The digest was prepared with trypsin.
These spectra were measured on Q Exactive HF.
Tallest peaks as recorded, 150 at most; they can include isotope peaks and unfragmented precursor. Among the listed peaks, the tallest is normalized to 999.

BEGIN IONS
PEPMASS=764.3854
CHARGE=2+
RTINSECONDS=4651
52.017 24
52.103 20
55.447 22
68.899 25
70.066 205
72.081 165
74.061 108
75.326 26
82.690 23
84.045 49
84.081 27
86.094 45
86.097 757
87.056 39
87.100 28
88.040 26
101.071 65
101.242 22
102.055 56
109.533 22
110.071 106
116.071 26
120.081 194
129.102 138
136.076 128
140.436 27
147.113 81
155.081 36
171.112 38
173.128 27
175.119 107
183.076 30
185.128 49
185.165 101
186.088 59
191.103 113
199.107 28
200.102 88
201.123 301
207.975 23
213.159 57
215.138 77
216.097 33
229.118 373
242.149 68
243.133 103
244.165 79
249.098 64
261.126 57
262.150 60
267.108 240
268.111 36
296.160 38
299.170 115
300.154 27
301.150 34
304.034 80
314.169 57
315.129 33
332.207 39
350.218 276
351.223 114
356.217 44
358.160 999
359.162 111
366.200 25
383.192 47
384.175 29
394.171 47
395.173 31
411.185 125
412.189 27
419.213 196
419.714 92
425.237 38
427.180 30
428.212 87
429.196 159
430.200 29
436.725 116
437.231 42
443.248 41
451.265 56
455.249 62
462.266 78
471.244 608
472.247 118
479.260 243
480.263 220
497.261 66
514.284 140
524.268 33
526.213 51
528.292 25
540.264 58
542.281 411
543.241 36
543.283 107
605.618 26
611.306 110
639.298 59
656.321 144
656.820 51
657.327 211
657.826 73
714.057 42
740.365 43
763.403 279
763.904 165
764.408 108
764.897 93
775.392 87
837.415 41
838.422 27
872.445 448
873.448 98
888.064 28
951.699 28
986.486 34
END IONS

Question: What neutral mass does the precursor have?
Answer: From (m/z − 1.00728) × 2 we get 1526.756 Da.

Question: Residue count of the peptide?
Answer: 14 amino acid residues.

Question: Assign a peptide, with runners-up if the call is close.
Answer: DIELANPPTDSISR
Reliability: 99%

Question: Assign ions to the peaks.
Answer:
ion	m/z
imm(P)	70.066
imm(T)	74.061
imm(E-H2O)	84.045
imm(L/I)	86.097
imm(N)	87.056
imm(L/I) M+1	87.100
a1	88.040
imm(E)	102.055
int. PT-CO	171.112
y1	175.119
int. LA	185.128
int. AN	186.088
int. PT	199.107
a2	201.123
int. IE-CO	215.138
b2	229.118
int. IE	243.133
y2	262.150
int. PPT	296.160
int. LAN	299.170
int. ELA	314.169
int. IEL	356.217
b3	358.160
b3 M+1	359.162
int. PPTD	411.185
int. PPTD M+1	412.189
y8-NH3^2	428.212
y8^2	436.725
a4	443.248
y4	462.266
b4	471.244
b4 M+1	472.247
a5	514.284
b5-H2O	524.268
b5	542.281
b5 M+1	543.283
int. PPTDSI	611.306
b6-NH3	639.298
b6	656.321
y7	775.392
y8	872.445
y8 M+1	873.448
y9	986.486